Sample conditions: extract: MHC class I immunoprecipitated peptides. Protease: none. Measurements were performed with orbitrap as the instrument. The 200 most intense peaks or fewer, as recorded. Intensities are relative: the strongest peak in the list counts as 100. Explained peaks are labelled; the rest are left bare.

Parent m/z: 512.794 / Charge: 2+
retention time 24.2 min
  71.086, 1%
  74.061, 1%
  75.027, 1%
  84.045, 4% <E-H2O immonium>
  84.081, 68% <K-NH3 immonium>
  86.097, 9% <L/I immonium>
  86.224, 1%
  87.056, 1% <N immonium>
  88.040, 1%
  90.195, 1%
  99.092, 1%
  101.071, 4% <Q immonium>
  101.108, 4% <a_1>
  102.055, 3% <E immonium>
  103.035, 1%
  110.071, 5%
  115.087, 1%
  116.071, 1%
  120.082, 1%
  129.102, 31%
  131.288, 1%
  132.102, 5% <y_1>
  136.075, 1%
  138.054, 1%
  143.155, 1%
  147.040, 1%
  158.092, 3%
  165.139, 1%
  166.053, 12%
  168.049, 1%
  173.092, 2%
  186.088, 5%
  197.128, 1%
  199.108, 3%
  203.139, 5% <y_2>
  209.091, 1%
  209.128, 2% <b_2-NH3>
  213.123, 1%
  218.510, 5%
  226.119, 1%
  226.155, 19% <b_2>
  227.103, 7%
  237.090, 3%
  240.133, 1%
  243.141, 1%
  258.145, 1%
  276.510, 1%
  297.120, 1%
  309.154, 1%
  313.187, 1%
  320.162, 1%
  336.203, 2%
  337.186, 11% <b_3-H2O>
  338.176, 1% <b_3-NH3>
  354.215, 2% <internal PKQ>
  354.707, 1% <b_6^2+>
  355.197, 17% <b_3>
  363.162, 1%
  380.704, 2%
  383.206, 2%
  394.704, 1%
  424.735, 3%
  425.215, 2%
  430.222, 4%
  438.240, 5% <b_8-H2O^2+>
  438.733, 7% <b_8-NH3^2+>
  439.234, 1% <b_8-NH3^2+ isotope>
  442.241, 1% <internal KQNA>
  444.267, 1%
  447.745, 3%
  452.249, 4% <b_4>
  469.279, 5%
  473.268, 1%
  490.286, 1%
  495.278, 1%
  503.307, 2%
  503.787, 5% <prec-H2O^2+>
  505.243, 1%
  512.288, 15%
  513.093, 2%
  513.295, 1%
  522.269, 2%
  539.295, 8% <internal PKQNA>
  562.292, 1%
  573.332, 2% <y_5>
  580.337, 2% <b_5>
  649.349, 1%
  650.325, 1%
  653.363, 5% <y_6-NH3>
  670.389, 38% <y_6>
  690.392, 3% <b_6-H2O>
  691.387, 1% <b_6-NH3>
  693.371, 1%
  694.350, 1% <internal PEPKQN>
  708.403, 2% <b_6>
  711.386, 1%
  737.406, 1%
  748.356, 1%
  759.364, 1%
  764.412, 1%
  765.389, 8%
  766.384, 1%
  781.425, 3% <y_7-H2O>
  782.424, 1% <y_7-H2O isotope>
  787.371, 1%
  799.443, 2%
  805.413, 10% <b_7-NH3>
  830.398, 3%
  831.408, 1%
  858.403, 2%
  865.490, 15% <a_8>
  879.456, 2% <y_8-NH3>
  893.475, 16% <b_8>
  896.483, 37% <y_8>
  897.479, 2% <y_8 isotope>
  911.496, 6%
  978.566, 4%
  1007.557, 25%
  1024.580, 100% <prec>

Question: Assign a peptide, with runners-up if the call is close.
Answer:
- KPEPKQNAL (99%)

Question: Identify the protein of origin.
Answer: Centrosomal protein of 78 kDa (CEP78, Q5JTW2), residues 584 to 592.